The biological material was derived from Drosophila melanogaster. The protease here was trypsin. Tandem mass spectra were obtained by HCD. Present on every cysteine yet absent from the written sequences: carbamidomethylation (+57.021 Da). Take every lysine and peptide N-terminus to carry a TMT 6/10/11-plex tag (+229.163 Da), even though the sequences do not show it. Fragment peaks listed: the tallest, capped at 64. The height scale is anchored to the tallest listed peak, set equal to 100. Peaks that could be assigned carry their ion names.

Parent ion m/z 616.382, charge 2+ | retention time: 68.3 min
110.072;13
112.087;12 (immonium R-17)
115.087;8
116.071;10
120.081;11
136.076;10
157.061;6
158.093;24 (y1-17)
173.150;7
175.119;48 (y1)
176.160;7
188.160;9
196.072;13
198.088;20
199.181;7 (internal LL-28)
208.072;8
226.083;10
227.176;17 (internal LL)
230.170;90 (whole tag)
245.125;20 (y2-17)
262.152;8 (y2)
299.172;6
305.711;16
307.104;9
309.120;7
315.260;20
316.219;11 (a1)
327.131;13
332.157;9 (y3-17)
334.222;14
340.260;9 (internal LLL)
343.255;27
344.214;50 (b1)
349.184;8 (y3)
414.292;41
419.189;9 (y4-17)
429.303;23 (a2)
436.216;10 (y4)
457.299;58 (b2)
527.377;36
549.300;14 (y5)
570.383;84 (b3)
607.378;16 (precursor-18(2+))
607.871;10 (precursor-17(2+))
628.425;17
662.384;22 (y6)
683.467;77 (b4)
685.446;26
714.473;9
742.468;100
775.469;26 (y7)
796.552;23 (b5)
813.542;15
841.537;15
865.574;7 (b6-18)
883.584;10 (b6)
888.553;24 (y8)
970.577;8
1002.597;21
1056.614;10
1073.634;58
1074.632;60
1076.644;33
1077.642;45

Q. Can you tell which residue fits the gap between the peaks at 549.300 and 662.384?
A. The two peaks differ by 113.084; this matches leucine or isoleucine (L/I), residue mass 113.084.

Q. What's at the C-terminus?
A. That is arginine (R).

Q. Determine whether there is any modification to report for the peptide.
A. Nope.

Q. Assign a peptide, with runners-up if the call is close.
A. NLLLLSSSR, probability 99%

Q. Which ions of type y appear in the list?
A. y1, y2, y3, y4, y5, y6, y7 and y8.

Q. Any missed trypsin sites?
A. No missed sites.